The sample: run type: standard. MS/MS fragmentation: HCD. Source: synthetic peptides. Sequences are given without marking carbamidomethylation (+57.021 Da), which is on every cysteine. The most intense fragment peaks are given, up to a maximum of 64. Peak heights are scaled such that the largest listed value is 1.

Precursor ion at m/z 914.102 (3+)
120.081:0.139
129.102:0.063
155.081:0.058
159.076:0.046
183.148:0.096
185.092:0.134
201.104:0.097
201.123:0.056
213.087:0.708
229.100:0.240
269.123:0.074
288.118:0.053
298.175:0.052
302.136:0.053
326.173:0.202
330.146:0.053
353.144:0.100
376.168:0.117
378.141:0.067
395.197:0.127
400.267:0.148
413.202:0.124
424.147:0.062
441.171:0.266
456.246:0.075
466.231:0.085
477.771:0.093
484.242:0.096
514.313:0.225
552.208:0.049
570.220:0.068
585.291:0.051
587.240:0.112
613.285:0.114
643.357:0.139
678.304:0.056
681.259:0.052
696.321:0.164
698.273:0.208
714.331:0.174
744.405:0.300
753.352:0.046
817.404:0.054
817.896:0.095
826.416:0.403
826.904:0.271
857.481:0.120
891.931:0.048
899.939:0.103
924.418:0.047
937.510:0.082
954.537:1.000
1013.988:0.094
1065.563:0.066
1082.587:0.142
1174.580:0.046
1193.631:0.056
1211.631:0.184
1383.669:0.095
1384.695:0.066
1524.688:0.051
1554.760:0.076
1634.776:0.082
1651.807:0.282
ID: PDLSAETPMFPGNGDEQPLTENPRK (near certain)
PTMs: none
Backbone bonds with an ion: 18 of 24
Measured neutral mass: 2739.284 Da
Order not fixed by the main ion series: P1-D2, P8-M9, G12-N13, G14-D15, P23-K25
Fragment ions:
mz,ion
120.081,imm(F)
129.102,y1-18
155.081,PG internal
159.076,SA internal
185.092,a2
201.104,PM-28 internal
201.123,LS internal
213.087,b2
229.100,PM internal
269.123,PGN internal
288.118,SAE internal
298.175,a3
302.136,AET internal
326.173,b3
330.146,TPM internal
376.168,PMF internal
395.197,b4-18
400.267,y3
413.202,b4
441.171,PGNGD internal
456.246,a5
466.231,b5-18
477.771,y8^2
484.242,b5
514.313,y4
570.220,PGNGDE internal
585.291,a6
613.285,b6
643.357,y5
696.321,b7-18
714.331,b7
744.405,y6
817.404,y15-18^2
817.896,y15-17^2
826.416,y15^2
857.481,y7
899.939,y16^2
924.418,b9-18
937.510,y8-17
954.537,y8
1013.988,y18^2
1065.563,y9-17
1082.587,y9
1193.631,y10-18
1211.631,y10
1383.669,y12
1554.760,y14
1634.776,y15-17
1651.807,y15